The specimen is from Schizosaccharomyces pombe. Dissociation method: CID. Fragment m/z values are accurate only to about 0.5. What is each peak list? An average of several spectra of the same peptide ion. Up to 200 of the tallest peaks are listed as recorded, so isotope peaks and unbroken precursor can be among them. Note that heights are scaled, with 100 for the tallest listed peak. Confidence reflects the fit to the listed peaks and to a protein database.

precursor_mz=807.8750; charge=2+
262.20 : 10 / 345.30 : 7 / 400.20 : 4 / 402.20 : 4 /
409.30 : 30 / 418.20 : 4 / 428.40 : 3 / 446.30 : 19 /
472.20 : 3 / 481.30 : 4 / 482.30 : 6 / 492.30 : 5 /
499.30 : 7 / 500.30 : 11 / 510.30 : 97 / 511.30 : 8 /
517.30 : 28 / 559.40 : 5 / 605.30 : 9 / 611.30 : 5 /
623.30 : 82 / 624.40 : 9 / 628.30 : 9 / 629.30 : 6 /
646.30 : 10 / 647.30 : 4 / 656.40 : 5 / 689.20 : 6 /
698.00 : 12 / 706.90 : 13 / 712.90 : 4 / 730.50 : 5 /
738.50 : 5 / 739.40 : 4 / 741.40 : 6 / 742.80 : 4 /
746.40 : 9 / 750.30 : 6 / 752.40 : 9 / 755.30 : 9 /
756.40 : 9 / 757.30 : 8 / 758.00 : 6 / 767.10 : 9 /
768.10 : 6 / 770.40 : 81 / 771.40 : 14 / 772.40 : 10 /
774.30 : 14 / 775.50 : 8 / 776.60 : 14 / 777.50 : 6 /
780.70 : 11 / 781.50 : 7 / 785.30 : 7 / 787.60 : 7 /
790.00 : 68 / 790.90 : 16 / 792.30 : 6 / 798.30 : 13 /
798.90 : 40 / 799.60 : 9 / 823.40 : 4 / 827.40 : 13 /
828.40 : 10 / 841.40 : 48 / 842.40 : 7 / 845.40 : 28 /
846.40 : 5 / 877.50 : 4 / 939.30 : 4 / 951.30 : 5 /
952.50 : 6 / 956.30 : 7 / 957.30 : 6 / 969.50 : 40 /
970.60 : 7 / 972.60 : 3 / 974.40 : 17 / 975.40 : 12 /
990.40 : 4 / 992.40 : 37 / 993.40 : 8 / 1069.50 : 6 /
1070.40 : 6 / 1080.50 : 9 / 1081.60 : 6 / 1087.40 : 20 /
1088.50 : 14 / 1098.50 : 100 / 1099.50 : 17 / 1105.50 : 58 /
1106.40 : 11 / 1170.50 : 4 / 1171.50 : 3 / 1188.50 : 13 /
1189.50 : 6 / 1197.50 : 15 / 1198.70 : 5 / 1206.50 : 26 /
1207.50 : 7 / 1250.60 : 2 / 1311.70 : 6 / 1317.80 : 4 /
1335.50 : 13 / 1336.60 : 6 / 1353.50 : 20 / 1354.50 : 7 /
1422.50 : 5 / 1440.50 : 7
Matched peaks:
* 262.20 = y2
* 400.20 = b4-H2O
* 409.30 = y3
* 418.20 = b4
* 492.30 = y4-H2O
* 499.30 = b5-H2O
* 500.30 = b5-NH3
* 510.30 = y4
* 511.30 = y4 isotope
* 517.30 = b5
* 605.30 = y5-H2O
* 623.30 = y5
* 624.40 = y5 isotope
* 628.30 = b6-H2O
* 646.30 = b6
* 647.30 = b6 isotope
* 656.40 = y11^2+
* 698.00 = y12-H2O^2+
* 706.90 = y12^2+
* 750.30 = y13^2+
* 752.40 = y6-H2O
* 770.40 = y6
* 771.40 = y6 isotope
* 774.30 = b7
* 798.90 = prec-H2O^2+
* 823.40 = y7-H2O
* 827.40 = b8-H2O
* 841.40 = y7
* 842.40 = y7 isotope
* 845.40 = b8
* 846.40 = b8 isotope
* 952.50 = y8-NH3
* 969.50 = y8
* 970.60 = y8 isotope
* 974.40 = b9-H2O
* 992.40 = b9
* 993.40 = b9 isotope
* 1080.50 = y9-H2O
* 1081.60 = y9-H2O isotope
* 1087.40 = b10-H2O
* 1098.50 = y9
* 1099.50 = y9 isotope
* 1105.50 = b10
* 1106.40 = b10 isotope
* 1188.50 = b11-H2O
* 1197.50 = y10
* 1198.70 = y10 isotope
* 1206.50 = b11
* 1207.50 = b11 isotope
* 1311.70 = y11
* 1335.50 = b12-H2O
* 1353.50 = b12
* 1354.50 = b12 isotope
* 1440.50 = b13
Proposed sequence: DSTNVEQAFLTM(+15.99)SR
Reliability: 99%
Calculated mass: 1613.7355 Da | Explained intensity: 71% | Source protein: GTP-binding protein ypt1 (ypt1, P11620) | Protein positions: 154-167 | Stretches of unproven order: none